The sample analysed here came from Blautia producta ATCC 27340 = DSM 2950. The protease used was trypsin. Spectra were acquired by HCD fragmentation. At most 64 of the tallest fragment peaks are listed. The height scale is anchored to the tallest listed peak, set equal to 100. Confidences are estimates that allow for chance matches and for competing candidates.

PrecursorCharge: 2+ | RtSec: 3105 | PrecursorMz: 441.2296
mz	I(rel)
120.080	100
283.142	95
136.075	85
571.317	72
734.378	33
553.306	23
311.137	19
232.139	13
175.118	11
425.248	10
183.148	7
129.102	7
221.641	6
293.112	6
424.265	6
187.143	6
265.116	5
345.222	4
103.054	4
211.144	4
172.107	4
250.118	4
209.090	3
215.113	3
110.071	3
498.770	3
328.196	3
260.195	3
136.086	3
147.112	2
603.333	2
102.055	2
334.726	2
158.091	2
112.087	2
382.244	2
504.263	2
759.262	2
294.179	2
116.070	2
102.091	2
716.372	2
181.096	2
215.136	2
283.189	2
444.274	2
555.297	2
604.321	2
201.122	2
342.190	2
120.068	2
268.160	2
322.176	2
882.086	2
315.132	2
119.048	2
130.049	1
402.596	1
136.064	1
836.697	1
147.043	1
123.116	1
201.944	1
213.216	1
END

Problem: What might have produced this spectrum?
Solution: FYEPIGR - high

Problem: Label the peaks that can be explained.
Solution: imm(E) = 102.055 | imm(R-NH3) = 112.087 | imm(F) = 120.080 | imm(Y) = 136.075 | y1-NH3 = 158.091 | y1 = 175.118 | internal-PI-CO = 183.148 | internal-PI = 211.144 | y2-NH3 = 215.113 | y4^2 = 221.641 | y2 = 232.139 | internal-YE-CO = 265.116 | a2 = 283.142 | internal-YE = 293.112 | b2 = 311.137 | y3-NH3 = 328.196 | y3 = 345.222 | y4-H2O = 424.265 | y4-NH3 = 425.248 | y5-H2O = 553.306 | y5 = 571.317 | y6-H2O = 716.372 | y6 = 734.378

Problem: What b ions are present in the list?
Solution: b2.

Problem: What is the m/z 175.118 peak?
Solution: The ion at m/z 175.118 is y1, corresponding to the last residue (R), charge 1+.